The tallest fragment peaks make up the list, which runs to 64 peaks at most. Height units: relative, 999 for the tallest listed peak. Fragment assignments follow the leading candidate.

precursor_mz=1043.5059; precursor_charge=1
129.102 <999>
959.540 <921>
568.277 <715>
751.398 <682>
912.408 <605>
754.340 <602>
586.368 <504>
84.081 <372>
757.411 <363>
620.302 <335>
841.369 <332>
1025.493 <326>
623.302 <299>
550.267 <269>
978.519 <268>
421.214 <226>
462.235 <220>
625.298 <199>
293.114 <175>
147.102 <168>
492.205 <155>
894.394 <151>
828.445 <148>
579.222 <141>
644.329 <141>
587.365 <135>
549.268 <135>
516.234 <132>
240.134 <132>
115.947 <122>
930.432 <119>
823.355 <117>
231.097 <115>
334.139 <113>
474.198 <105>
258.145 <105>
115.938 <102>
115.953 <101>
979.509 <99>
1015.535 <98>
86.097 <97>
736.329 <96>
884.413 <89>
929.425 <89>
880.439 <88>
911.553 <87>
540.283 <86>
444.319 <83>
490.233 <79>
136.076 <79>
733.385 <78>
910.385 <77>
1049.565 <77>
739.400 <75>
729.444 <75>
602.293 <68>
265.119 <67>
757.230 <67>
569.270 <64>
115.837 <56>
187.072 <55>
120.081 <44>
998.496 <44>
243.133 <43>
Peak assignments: 623.302 y6, 751.398 y7 +K, 880.439 y8 +E, 293.114 b2 +YE, 568.277 b4 +KF, 625.298 b5 +G, 754.340 b6 +E, 841.369 b7 +S, 912.408 b8 +A, 733.385 y7-H2O, 550.267 b4-H2O, 736.329 b6-H2O, 823.355 b7-H2O, 894.394 b8-H2O, 265.119 a2, 540.283 a4, 884.413 a8, 1025.493 precursor-H2O, 187.072 GE internal, 240.134 EK-H2O internal, 258.145 EK internal, 334.139 FGE internal, 462.235 EKFG internal, 84.081 K-NH3 immonium, 86.097 L/I immonium, 120.081 F immonium, 136.076 Y immonium
Call: YEKFGESAL
Certainty: 99%
Precursor error: +1.4 ppm; Share of listed intensity explained: 48%; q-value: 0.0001; Taxon: Homo sapiens; Measured neutral mass: 1042.499 Da; Order taken from the database: none

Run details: The sample material stems from Homo sapiens. The sample: strain: HMy2.C1R transfected with HLA-B*40:02; material: B lymphoblastoid cells; extract: HLA class I-bound peptides (W6/32 immunoaffinity, acid elution). Which protease was used? None; the peptides were measured undigested. Spectra from Q Exactive, fragmentation method HCD.